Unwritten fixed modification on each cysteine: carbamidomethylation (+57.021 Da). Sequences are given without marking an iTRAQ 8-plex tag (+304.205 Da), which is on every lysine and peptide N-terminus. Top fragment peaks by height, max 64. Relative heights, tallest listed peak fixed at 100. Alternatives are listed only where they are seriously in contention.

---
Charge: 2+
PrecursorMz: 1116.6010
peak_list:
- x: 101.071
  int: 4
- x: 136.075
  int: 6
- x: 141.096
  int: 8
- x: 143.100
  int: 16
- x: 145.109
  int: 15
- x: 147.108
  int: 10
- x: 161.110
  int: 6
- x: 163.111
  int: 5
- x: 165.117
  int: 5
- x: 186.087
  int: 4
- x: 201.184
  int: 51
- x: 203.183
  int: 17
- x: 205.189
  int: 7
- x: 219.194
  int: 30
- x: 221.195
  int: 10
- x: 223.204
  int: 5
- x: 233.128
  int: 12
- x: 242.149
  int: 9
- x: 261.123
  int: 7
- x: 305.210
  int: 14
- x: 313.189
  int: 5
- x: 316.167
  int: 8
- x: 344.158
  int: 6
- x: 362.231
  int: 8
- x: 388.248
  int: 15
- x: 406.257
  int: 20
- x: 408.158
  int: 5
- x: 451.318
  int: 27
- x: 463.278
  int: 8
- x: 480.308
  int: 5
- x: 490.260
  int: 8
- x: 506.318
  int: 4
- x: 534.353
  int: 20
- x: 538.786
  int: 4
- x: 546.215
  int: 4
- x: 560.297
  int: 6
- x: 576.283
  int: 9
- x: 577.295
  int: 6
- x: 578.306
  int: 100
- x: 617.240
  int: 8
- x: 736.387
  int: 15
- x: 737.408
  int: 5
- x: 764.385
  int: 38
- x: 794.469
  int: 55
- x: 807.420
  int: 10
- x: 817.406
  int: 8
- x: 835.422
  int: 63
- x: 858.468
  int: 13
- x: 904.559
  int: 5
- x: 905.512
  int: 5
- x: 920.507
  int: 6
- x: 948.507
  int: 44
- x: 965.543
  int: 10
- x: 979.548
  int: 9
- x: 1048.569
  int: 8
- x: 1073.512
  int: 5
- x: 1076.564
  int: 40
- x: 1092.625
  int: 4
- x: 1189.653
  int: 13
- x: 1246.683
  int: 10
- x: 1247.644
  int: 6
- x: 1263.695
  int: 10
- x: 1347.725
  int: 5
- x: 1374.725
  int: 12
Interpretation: TGDWALQLGQPYM[+15.9949]K
Certainty: 0.99
Modified residues: oxidation on M13
Monoisotopic mass: 2231.1870 Da
Mass error: +0.2 ppm
Cleavages seen: 10 of 13
Protein: Clathrin heavy chain (CHC, B7G4Y3)
Observed mass: 2231.187 Da
Order not fixed by the main ion series: G9-Q10, P11-M13
What each peak is: {"451.318": "y1", "858.468": "y4", "406.257": "b1", "463.278": "b2", "578.306": "b3", "764.385": "b4", "835.422": "b5", "948.507": "b6", "1076.564": "b7", "1189.653": "b8", "1374.725": "b10", "534.353": "y2-64", "794.469": "y4-64", "979.548": "y6-64", "1092.625": "y7-64", "560.297": "b3-18", "817.406": "b5-18", "736.387": "a4", "920.507": "a6", "1048.569": "a7", "186.087": "internal GQ", "233.128": "internal PY-28", "242.149": "internal LQ", "261.123": "internal PY", "408.158": "internal PYM[+15.9949]", "101.071": "immonium Q", "136.075": "immonium Y", "305.210": "tag ion"}

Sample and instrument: The analysed material came from Phaeodactylum tricornutum. The sample: material: cells. Cleavage enzyme: trypsin. Instrument | LTQ Orbitrap Velos.